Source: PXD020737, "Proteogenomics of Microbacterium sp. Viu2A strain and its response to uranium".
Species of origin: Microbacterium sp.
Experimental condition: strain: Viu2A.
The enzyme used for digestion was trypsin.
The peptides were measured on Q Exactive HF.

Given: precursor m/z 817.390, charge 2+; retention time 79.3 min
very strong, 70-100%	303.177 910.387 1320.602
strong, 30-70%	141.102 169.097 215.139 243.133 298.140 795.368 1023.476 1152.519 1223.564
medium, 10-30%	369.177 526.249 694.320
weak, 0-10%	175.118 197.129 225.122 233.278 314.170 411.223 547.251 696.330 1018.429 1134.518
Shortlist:
1) ELAPAELDTFEDQR: 99%
Modifications: none | Source protein: Large ribosomal subunit protein uL29 (rpmC, A0A4Y4B184) | Neutral mass: 1632.765 Da | Order not shown by the fragments: E1-L2, E11-D12
Peak labels: 303.177 is y2, 1320.602 is y11, 910.387 is y7, 169.097 is AP internal, 215.139 is a2, 298.140 is PAE internal, 1023.476 is y8, 243.133 is b2, 1152.519 is y9, 795.368 is y6, 1223.564 is y10, 141.102 is AP-CO internal, 369.177 is APAE internal, 526.249 is PAELD internal, 694.320 is y5, 411.223 is b4, 225.122 is b2-H2O, 547.251 is y4, 175.118 is y1, 1134.518 is y9-H2O, 696.330 is y12^2, 314.170 is b3